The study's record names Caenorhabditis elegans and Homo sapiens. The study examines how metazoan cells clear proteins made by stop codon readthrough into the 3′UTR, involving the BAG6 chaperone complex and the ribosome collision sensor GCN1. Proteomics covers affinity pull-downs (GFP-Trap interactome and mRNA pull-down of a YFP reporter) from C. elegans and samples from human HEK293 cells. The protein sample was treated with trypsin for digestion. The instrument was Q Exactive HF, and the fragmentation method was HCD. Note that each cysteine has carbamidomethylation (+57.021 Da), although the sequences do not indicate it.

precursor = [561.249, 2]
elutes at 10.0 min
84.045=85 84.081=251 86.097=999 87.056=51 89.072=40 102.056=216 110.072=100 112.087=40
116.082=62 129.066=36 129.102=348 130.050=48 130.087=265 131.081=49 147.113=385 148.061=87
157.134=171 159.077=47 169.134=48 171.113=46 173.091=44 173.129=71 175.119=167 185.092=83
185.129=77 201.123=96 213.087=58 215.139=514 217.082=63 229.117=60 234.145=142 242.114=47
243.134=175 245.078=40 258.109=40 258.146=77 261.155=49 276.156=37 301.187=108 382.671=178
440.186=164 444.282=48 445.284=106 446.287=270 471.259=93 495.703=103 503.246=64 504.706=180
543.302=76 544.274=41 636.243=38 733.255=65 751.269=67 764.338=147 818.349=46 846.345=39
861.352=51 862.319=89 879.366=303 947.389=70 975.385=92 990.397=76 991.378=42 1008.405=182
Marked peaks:
84.045,Imm-E-H2O
84.081,Imm-K-NH3
86.097,Imm-L/I
102.056,Imm-E
112.087,Imm-R-NH3
129.102,y1-H2O
130.087,y1-NH3
147.113,y1
215.139,a2
217.082,int(ED-CO)
243.134,b2
245.078,int(ED)
258.146,y2-H2O
276.156,y2
382.671,y6²⁺
440.186,y7²⁺
495.703,y8-H2O²⁺
504.706,y8²⁺
764.338,y6
818.349,a7
846.345,b7
861.352,y7-H2O
879.366,y7
947.389,a8
975.385,b8
990.397,y8-H2O
991.378,y8-NH3
1008.405,y8
Rank 1: LEDGRN[Deamidated]CEK (confidence 95%)
PTMs: deamidation on N6
Formula: C43H72N14O19S
Theoretical neutral mass: 1120.4819 Da
Intensity explained: 65%
Cleavages seen: 5 of 8
Taxon: Caenorhabditis elegans
Precursor neutral mass: 1120.483 Da